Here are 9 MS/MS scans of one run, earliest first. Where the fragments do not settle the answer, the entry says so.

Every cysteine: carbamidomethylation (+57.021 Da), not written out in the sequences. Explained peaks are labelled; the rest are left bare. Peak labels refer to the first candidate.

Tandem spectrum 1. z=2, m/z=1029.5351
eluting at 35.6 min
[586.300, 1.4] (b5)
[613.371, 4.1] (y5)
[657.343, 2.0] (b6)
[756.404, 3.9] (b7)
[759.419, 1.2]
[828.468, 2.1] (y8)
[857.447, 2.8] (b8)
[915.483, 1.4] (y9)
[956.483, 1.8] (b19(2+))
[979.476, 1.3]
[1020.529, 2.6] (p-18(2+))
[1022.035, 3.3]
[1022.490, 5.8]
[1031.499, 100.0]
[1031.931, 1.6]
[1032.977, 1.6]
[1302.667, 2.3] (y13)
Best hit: KEAAWAVTNATSGGTPQQIK [fairly high, 90%]
Modified residues: none
Elemental formula: C89H144N26O30
Precursor error: +0.7 ppm
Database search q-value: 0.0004
Neutral mass: 2057.056 Da

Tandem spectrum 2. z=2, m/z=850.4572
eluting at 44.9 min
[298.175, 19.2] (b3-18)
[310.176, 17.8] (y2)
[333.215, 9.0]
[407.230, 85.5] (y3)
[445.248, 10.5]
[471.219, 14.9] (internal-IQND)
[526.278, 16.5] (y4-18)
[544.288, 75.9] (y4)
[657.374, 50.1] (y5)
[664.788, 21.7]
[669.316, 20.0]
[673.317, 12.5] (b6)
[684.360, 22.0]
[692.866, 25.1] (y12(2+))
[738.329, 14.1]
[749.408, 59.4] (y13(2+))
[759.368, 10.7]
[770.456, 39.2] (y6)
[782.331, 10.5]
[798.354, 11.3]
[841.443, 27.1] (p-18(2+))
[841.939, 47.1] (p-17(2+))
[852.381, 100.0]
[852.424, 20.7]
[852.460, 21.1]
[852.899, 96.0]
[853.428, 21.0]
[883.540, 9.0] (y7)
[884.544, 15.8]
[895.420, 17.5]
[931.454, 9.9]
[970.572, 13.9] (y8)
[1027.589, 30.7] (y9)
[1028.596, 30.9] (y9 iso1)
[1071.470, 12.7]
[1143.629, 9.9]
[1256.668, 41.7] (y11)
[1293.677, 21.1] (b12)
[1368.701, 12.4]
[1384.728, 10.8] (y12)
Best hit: TTIQNDGSLIIHPYK [high, 99%]
Modified residues: none
Elemental formula: C76H122N20O24
Precursor error: +3.4 ppm
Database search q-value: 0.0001
Neutral mass: 1698.900 Da

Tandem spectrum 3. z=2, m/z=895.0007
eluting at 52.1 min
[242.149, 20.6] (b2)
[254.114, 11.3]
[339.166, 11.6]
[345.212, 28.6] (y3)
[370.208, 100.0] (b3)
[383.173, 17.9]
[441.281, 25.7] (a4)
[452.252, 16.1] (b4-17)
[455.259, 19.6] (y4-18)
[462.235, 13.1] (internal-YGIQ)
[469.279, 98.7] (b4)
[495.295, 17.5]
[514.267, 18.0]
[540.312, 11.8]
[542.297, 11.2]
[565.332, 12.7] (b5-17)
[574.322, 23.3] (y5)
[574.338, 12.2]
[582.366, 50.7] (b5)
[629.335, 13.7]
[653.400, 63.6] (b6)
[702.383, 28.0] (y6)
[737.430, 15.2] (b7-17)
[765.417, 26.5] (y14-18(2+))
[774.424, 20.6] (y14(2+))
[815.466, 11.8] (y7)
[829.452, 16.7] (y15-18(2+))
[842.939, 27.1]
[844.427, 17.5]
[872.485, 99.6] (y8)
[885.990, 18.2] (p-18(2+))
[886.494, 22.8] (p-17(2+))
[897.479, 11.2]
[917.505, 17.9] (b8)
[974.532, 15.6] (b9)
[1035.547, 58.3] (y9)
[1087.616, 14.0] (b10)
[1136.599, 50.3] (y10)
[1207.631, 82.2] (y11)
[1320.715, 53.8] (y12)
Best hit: LQQVLATYGIQTQTPK [high, 99%]
Modified residues: none
Elemental formula: C80H133N21O25
Precursor error: +4.9 ppm
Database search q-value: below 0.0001
Neutral mass: 1787.987 Da

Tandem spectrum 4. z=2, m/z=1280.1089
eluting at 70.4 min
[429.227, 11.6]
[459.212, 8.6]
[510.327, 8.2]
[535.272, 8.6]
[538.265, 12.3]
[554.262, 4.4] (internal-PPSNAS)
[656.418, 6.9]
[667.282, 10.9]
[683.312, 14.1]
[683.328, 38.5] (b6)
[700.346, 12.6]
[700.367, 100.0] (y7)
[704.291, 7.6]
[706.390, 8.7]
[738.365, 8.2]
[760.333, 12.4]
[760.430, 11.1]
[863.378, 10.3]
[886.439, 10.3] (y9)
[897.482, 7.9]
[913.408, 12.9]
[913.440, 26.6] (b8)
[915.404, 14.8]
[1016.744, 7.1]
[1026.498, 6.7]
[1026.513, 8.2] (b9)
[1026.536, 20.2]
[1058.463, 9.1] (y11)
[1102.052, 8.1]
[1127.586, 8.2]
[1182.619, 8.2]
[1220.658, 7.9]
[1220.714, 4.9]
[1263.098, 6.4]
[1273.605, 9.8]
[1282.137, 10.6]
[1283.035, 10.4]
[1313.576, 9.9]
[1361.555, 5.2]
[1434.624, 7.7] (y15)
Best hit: LEDEPVMVIVTSSTGDGEPPSNASK [fairly high, 90%]
Modified residues: none
Elemental formula: C107H175N27O43S
Precursor error: -1.0 ppm
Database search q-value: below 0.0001
Neutral mass: 2558.203 Da

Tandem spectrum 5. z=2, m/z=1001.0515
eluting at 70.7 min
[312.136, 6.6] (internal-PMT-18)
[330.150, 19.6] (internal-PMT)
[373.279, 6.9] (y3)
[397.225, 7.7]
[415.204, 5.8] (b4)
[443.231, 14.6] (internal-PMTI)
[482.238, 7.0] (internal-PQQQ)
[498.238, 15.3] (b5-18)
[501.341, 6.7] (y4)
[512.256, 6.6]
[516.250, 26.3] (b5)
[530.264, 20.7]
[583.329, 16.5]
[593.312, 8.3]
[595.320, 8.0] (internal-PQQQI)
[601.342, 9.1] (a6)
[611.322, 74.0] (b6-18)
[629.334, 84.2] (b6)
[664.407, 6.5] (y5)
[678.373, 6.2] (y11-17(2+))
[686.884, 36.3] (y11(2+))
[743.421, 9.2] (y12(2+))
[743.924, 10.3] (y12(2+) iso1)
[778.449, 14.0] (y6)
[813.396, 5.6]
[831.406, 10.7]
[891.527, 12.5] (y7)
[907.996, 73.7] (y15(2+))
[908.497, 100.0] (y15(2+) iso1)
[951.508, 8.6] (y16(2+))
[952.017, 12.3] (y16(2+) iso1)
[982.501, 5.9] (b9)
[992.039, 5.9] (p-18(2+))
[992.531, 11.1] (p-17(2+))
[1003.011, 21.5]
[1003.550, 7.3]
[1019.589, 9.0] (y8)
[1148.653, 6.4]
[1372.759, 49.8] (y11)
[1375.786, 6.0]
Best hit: VSPMTIPQQQINYQLLK [low, 50%]; or VSPMTLPQQQINYQLLK [low, 50%]
I/L variants: identical fragment masses.
Neutral mass: 2000.088 Da

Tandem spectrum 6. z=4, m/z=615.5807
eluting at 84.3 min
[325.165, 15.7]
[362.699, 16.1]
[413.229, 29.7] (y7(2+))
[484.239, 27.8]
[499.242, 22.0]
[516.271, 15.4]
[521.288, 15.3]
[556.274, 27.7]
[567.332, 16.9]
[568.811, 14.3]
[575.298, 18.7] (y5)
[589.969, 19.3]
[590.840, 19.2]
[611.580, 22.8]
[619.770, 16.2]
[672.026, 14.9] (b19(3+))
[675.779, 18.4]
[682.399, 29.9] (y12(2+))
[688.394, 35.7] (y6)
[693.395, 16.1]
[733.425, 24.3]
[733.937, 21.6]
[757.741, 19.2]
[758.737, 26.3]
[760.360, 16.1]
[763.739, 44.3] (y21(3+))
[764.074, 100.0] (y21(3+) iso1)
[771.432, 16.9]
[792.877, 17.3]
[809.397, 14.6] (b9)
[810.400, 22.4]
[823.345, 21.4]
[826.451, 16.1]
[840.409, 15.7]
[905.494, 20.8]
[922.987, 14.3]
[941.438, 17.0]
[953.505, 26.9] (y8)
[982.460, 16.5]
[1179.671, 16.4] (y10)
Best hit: GLGASHQTGWTALIIQHIEDIAK [fairly high, 90%]
Modified residues: none
Elemental formula: C110H175N31O33
Precursor error: -1.3 ppm
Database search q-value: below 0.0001
Neutral mass: 2458.294 Da

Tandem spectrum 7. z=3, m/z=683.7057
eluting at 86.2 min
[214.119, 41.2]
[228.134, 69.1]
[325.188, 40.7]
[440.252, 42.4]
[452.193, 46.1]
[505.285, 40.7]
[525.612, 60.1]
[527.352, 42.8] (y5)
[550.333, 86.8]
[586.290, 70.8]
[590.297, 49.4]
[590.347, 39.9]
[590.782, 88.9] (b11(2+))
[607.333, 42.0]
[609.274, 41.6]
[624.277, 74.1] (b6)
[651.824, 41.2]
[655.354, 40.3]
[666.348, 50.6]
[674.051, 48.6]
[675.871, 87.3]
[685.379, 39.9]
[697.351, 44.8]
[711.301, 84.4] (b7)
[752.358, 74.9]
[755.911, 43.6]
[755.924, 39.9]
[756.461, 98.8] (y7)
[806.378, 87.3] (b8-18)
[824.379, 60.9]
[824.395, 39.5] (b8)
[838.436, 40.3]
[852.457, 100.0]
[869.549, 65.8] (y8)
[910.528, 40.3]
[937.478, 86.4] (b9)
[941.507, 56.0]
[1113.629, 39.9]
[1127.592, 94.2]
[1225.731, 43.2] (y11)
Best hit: HSVDGQSLLNELTQLGLPK [fairly high, 90%]
Modified residues: none
Elemental formula: C89H149N25O30
Precursor error: +2.5 ppm
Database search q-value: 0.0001
Neutral mass: 2048.095 Da

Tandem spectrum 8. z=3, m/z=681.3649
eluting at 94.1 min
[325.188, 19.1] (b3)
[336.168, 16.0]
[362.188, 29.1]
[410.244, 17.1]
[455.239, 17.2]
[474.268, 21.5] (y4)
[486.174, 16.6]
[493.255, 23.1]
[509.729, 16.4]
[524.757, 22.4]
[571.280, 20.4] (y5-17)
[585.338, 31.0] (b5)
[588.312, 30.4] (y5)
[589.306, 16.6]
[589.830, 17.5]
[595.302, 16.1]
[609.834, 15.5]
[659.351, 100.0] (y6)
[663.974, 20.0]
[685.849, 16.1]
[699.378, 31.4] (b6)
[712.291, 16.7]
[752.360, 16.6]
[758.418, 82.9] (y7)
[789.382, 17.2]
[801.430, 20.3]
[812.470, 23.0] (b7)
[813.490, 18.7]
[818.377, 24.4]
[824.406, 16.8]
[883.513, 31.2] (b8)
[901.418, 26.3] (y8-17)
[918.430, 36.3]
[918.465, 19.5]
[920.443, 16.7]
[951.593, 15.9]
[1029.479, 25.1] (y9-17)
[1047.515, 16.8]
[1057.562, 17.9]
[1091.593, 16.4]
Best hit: NPIFINLALQCVANIGER [high, 99%]
Modified residues: only the fixed ones
Elemental formula: C90H148N26O26S
Precursor error: -2.5 ppm
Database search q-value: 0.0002
Neutral mass: 2041.073 Da

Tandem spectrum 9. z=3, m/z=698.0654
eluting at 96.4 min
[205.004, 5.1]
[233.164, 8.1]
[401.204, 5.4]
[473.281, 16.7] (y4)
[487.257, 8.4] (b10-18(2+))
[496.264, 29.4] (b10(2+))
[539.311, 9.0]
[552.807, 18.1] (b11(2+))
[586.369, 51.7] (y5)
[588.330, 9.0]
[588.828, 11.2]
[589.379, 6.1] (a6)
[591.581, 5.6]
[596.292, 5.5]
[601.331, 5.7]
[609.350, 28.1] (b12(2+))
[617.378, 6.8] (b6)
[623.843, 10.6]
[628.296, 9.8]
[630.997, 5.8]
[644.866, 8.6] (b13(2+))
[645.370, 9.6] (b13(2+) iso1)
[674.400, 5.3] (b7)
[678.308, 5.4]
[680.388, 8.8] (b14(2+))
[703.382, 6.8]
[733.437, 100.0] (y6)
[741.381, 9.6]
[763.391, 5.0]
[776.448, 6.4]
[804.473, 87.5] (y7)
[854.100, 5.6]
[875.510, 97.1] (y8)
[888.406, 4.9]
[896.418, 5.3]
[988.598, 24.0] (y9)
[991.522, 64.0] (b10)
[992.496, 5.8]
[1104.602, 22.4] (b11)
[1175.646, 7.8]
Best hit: LLHPGVGTTDILAAFINAIR [fairly high, 90%]
Modified residues: none
Elemental formula: C96H158N26O26
Precursor error: -4.6 ppm
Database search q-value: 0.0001
Neutral mass: 2091.174 Da

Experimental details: The sample originates from Adineta vaga. Bdelloid rotifer Adineta vaga was exposed to X-ray radiation and its soluble proteome was compared with non-irradiated animals at several times after irradiation. The aim was to find proteins induced by ionizing radiation, such as a horizontally acquired DNA ligase. Sample conditions: material: whole animal soluble protein extract. Proteins were subjected to digestion with trypsin. The instrument in this experiment was timsTOF Pro.